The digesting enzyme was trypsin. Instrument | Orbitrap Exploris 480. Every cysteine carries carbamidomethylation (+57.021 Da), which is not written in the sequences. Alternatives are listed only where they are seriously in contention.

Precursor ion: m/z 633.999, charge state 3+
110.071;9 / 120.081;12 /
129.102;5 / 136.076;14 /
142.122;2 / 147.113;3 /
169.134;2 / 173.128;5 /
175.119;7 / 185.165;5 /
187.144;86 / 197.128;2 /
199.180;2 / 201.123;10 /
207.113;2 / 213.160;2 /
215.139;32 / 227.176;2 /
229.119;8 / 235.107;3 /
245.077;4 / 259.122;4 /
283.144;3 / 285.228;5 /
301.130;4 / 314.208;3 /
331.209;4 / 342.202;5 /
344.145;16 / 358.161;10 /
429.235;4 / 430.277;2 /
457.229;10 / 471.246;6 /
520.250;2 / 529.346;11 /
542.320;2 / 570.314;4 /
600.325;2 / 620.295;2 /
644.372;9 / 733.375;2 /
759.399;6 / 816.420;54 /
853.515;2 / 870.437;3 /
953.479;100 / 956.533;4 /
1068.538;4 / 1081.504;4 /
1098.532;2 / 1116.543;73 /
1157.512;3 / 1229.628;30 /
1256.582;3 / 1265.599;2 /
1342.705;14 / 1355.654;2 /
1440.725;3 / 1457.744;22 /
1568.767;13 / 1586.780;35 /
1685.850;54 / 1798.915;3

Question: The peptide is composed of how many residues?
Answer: Number of residues: 17.

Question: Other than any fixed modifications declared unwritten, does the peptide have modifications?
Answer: No reportable modification.

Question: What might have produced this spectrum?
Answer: TLVEDLLYHGDDVVGVR - 0.99

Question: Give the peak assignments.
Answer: 175.119 (y1); 331.209 (y3); 430.277 (y4); 529.346 (y5); 644.372 (y6); 759.399 (y7); 816.420 (y8); 953.479 (y9); 1116.543 (y10); 1229.628 (y11); 1342.705 (y12); 1457.744 (y13); 1586.780 (y14); 1685.850 (y15); 215.139 (b2); 314.208 (b3); 1098.532 (y10-H2O); 1568.767 (y14-H2O); 197.128 (b2-H2O); 187.144 (a2); 185.165 (int(LV-CO)); 199.180 (int(LL-CO)); 201.123 (int(VE-CO)); 213.160 (int(LV)); 227.176 (int(LL)); 229.119 (int(VE)); 245.077 (int(ED)); 301.130 (int(YH)); 342.202 (int(LVE)); 344.145 (int(VED)); 358.161 (int(EDL)); 457.229 (int(LVED)); 471.246 (int(EDLL)); 110.071 (imm. H); 136.076 (imm. Y)